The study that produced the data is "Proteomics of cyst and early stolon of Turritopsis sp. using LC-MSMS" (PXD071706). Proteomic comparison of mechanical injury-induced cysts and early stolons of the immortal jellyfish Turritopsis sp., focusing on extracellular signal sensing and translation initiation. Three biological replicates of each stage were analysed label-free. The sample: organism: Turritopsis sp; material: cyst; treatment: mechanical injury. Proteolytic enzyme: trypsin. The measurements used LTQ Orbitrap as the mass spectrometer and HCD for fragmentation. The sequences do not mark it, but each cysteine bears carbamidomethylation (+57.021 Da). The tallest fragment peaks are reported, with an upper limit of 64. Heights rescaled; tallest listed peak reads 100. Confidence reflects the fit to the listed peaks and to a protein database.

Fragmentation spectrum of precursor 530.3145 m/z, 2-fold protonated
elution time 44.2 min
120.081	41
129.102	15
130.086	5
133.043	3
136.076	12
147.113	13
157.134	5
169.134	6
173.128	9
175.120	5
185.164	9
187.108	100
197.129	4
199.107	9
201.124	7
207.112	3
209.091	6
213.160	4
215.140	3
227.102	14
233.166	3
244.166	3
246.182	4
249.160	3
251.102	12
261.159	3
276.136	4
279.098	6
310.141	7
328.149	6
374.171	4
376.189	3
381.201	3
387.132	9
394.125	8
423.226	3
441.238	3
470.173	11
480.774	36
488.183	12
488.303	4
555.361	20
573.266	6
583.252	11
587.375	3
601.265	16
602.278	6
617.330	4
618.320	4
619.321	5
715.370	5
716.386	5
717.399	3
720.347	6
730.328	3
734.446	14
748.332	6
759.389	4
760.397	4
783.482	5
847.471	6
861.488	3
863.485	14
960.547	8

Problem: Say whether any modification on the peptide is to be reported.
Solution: None.

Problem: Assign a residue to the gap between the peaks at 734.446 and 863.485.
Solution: The gap comes to 129.039. The residue that fits is glutamate (E), residue mass 129.043.

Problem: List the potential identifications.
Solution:
1) VPEFVEIVK: 90%

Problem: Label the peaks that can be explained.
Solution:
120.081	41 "imm. F"
129.102	15 "y(1)-H2O+"
130.086	5 "y(1)-NH3+"
133.043	3 "unknown"
136.076	12 "unknown"
147.113	13 "y(1)+"
157.134	5 "unknown"
169.134	6 "a(2)+"
173.128	9 "unknown"
175.120	5 "unknown"
185.164	9 "unknown"
187.108	100 "unknown"
197.129	4 "b(2)+"
199.107	9 "unknown"
201.124	7 "unknown"
207.112	3 "unknown"
209.091	6 "unknown"
213.160	4 "unknown"
215.140	3 "unknown"
227.102	14 "unknown"
233.166	3 "unknown"
244.166	3 "unknown"
246.182	4 "y(2)+"
249.160	3 "unknown"
251.102	12 "unknown"
261.159	3 "unknown"
276.136	4 "unknown"
279.098	6 "unknown"
310.141	7 "unknown"
328.149	6 "unknown"
374.171	4 "internal PEF"
376.189	3 "internal EFV"
381.201	3 "unknown"
387.132	9 "unknown"
394.125	8 "unknown"
423.226	3 "unknown"
441.238	3 "unknown"
470.173	11 "unknown"
480.774	36 "y(8)++"
488.183	12 "unknown"
488.303	4 "y(4)+"
555.361	20 "unknown"
573.266	6 "unknown"
583.252	11 "unknown"
587.375	3 "y(5)+"
601.265	16 "unknown"
602.278	6 "unknown"
617.330	4 "unknown"
618.320	4 "unknown"
619.321	5 "unknown"
715.370	5 "internal PEFVEI"
716.386	5 "unknown"
717.399	3 "unknown"
720.347	6 "unknown"
730.328	3 "unknown"
734.446	14 "y(6)+"
748.332	6 "unknown"
759.389	4 "unknown"
760.397	4 "unknown"
783.482	5 "unknown"
847.471	6 "unknown"
861.488	3 "unknown"
863.485	14 "y(7)+"
960.547	8 "y(8)+"

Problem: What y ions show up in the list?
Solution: y1, y2, y4, y5, y6, y7 and y8.

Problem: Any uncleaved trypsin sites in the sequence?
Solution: Count: 0.